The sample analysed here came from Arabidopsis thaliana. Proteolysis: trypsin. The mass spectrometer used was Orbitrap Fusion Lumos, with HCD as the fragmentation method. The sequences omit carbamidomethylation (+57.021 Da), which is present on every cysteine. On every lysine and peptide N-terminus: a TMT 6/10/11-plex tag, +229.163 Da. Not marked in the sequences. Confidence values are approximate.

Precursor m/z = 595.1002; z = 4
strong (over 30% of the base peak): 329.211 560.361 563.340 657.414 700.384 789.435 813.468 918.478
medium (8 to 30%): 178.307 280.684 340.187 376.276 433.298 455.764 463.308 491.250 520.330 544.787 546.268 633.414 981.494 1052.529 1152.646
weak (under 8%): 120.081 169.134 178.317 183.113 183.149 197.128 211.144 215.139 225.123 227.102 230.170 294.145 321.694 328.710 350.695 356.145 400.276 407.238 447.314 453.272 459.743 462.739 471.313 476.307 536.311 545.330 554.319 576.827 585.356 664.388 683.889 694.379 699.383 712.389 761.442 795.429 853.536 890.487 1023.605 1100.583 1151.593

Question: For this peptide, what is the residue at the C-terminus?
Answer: K, lysine.

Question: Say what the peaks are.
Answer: 376.276 -> y1; 463.308 -> y2; 560.361 -> y3; 280.684 -> y3^2; 657.414 -> y4; 329.211 -> y4^2; 853.536 -> y6; 400.276 -> b2; 471.313 -> b3; 585.356 -> b4; 700.384 -> b5; 813.468 -> b6; 1023.605 -> b8; 1152.646 -> b9; 169.134 -> internal PV-CO; 183.149 -> internal LP-CO; 197.128 -> internal PV; 211.144 -> internal LP; 215.139 -> internal LT; 340.187 -> internal PLE; 453.272 -> internal LPLE; 554.319 -> internal PLELT; 230.170 -> intact tag

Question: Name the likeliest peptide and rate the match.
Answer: GLANDLPLELTGTPVPPSK - 99%
Another precursor seems to contribute: YLASMEGAVLSGK (3+, m/z 595.34): 433.298 -> y2; 520.330 -> y3; 633.414 -> y4; 664.388 -> b4; 795.429 -> b5; 981.494 -> b7; 1052.529 -> b8; 1151.593 -> b9